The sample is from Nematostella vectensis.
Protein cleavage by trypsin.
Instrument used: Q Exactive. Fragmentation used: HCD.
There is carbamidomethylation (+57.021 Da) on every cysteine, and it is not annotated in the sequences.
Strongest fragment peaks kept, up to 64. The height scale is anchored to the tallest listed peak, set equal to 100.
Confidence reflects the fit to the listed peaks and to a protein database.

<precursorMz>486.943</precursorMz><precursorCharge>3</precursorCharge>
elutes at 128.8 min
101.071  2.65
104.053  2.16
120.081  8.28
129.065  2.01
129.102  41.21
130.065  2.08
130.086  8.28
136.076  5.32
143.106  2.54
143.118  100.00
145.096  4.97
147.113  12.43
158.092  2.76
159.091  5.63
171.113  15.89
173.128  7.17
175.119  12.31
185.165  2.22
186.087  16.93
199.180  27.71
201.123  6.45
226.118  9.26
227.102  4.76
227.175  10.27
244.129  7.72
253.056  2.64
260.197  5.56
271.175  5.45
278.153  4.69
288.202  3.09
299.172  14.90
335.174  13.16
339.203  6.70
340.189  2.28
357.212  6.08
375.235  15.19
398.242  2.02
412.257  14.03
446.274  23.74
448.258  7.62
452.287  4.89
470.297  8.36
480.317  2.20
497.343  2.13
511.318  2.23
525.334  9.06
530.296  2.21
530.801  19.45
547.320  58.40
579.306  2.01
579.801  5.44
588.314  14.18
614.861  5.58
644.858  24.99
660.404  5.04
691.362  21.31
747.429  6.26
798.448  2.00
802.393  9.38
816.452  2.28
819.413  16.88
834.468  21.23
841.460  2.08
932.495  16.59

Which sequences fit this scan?
GLLDKLQGWLGMK
Confidence: very high

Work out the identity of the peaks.
147.11 -> y1 | 278.15 -> y2 | 335.17 -> y3 | 448.26 -> y4 | 691.36 -> y6 | 819.41 -> y7 | 932.50 -> y8 | 530.80 -> y9(2+) | 588.31 -> y10(2+) | 644.86 -> y11(2+) | 171.11 -> b2 | 129.10 -> y1-18 | 130.09 -> y1-17 | 802.39 -> y7-17 | 579.31 -> y10-18(2+) | 579.80 -> y10-17(2+) | 143.12 -> a2 | 158.09 -> int(QG-28) | 186.09 -> int(QG) | 199.18 -> int(LL-28) | 227.18 -> int(LL) | 244.13 -> int(DK) | 299.17 -> int(LQG) | 357.21 -> int(LDK) | 470.30 -> int(LLDK) | 101.07 -> Q immonium | 104.05 -> M immonium | 159.09 -> W immonium